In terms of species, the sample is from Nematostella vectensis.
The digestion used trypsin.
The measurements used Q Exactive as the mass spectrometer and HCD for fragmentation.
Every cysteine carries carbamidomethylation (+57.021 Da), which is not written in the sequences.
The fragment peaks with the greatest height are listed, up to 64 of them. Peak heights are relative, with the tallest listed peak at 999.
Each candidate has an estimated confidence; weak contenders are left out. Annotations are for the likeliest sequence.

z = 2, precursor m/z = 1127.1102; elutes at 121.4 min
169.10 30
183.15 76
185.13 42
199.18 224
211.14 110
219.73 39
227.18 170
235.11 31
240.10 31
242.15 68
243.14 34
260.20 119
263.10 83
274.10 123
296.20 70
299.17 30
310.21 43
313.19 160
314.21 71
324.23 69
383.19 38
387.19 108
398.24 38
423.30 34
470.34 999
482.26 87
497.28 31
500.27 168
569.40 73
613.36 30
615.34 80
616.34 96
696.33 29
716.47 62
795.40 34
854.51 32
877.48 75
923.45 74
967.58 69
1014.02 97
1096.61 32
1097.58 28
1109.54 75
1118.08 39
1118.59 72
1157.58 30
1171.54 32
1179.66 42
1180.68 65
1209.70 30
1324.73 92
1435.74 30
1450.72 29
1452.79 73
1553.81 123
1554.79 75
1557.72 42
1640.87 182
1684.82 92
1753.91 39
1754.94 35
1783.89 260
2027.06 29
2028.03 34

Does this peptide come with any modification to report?
No modification to report.

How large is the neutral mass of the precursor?
A neutral mass of 2252.206 Da follows from (m/z − 1.00728) × 2.

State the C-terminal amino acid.
K = lysine.

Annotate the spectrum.
260.20 (y2 +LK) | 470.34 (y4 +PL) | 569.40 (y5 +V) | 716.47 (y6 +F) | 967.58 (y8 +NH) | 1096.61 (y9 +E) | 1209.70 (y10 +L) | 1324.73 (y11 +D) | 1452.79 (y12 +Q) | 1553.81 (y13 +T) | 1640.87 (y14 +S) | 877.48 (y15^2+ +L) | 2027.06 (y18 +SAD) | 1014.02 (y18^2+) | 227.18 (b2 +LI) | 314.21 (b3 +S) | 500.27 (b5 +AD) | 613.36 (b6 +L) | 1684.82 (b15) | 1783.89 (b16 +V) | 296.20 (b3-H2O) | 482.26 (b5-H2O) | 199.18 (a2) | 1118.59 (precursor-NH3^2+) | 183.15 (internal-PL-CO) | 211.14 (internal-PL) | 243.14 (internal-LE) | 274.10 (internal-SAD) | 310.21 (internal-VPL) | 324.23 (internal-PLL) | 387.19 (internal-ISAD) | 423.30 (internal-VPLL)

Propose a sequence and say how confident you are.
LISADLSTQDLENHFVPLLK
Estimated probability: 90%

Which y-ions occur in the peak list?
y2, y4, y5, y6, y8, y9, y10, y11, y12, y13, y14, y15 and y18.

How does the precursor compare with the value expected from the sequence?
The theoretical m/z is 1127.1099, which gives an error of +0.3 ppm.